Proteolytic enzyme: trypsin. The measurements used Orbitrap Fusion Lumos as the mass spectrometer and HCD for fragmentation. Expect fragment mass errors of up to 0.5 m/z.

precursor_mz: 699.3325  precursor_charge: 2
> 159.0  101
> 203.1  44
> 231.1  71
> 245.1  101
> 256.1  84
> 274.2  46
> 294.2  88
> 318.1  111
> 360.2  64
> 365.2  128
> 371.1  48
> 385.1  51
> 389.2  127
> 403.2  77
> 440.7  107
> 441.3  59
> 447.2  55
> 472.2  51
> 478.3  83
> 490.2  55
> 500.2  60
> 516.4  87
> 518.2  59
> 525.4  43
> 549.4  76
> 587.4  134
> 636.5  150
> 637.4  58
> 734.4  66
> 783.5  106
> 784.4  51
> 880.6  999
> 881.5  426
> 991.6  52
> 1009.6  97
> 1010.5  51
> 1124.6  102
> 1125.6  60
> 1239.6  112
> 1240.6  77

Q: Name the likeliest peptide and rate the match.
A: ASDDEPFSALAFK
Posterior probability: 99%

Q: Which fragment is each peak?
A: 880.6 [y8], 881.5 [y8+i], 636.5 [y6], 587.4 [a6], 365.2 [y3], 389.2 [b4], 1239.6 [y11], 440.7 [y8²⁺], 783.5 [y7], 1124.6 [y10], 159.0 [b2], 1009.6 [y9], 294.2 [y2], 256.1 [b3-H2O], 478.3 [y4], 1240.6 [y11+i], 549.4 [y5], 1125.6 [y10+i], 500.2 [b5-H2O], 518.2 [b5], 637.4 [y6+i], 490.2 [a5], 991.6 [y9-H2O], 1010.5 [y9+i], 784.4 [y7+i], 371.1 [b4-H2O], 274.2 [b3]